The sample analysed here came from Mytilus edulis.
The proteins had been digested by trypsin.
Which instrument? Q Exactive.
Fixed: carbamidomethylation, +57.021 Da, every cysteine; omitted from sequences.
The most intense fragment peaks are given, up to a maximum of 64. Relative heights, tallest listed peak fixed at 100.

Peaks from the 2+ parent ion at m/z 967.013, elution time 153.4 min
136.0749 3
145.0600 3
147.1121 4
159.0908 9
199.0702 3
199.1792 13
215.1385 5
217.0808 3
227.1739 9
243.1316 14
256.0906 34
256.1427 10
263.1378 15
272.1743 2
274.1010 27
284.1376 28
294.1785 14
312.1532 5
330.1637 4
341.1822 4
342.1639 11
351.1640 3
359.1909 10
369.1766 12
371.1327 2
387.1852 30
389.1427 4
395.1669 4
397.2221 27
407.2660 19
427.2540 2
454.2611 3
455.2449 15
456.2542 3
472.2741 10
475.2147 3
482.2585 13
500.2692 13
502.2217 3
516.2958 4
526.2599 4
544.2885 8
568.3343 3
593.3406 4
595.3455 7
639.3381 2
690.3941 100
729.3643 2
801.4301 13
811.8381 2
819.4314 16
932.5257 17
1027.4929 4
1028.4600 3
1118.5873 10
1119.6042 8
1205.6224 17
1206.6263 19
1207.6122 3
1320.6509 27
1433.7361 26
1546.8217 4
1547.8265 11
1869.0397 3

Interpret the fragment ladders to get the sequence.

The neutral mass of the precursor (m/z 967.013, 2+) is 1932.011 Da.

y-ion ladder, read starting at the C-terminus, from H2O plus a proton (19.018):
y1 147.1121: +128.0943 = K
y2 294.1785: +147.0664 = F
y3 407.2660: +113.0875 = L/I
y4 593.3406: +186.0746 = W
y5 690.3941: +97.0535 = P
y6 819.4314: +129.0373 = E
y7 932.5257: +113.0943 = L/I
y8 1118.5873: +186.0616 = W
y9 1205.6224: +87.0351 = S
y10 1320.6509: +115.0285 = D
y11 1433.7361: +113.0852 = L/I
y12 1546.8217: +113.0856 = L/I
Spacing between the final y ion and MH+: 386.20 = an open gap

b ladder from the N-terminus, baseline proton = 1.007:
b2 145.0600: +144.0527 = a gap that may be G + S (this step gives no order)
b3 274.1010: +129.0410 = E
b4 387.1852: +113.0842 = L/I
b5 500.2692: +113.0840 = L/I

So far the sequence reads <144.0527>ELLLDSWLEPWLFK, with masses in place of the unread parts. Mass does not tell L from I, so L stands for either.

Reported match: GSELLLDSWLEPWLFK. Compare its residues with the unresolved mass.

144.0527 Da is GS, whose residues add up to 144.053.
Its calculated mass is 1932.003 Da, and the precursor gives 1932.011.

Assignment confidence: high
Annotated peaks:
- 147.1121: y1+
- 294.1785: y2+
- 407.2660: y3+
- 593.3406: y4+
- 690.3941: y5+
- 819.4314: y6+
- 932.5257: y7+
- 1118.5873: y8+
- 1205.6224: y9+
- 1320.6509: y10+
- 1433.7361: y11+
- 1546.8217: y12+
- 145.0600: b2+
- 274.1010: b3+
- 387.1852: b4+
- 500.2692: b5+
- 801.4301: y6-H2O+
- 256.0906: b3-H2O+
- 369.1766: b4-H2O+
- 482.2585: b5-H2O+
- 595.3455: b6-H2O+
- 359.1909: a4+
- 472.2741: a5+
- 199.0702: int(SE-H2O)
- 199.1792: int(LL-CO)
- 215.1385: int(EL-CO)
- 217.0808: int(SE)
- 227.1739: int(LL)
- 243.1316: int(EL)
- 256.1427: int(PW-CO)
- 284.1376: int(PW)
- 312.1532: int(SEL-H2O)
- 330.1637: int(SEL)
- 371.1327: int(DSW-H2O)
- 389.1427: int(DSW)
- 397.2221: int(PWL)
- 526.2599: int(WLEP)
- 544.2885: int(PWLF)
- 159.0908: imm W
- 1206.6263: y9+ 13C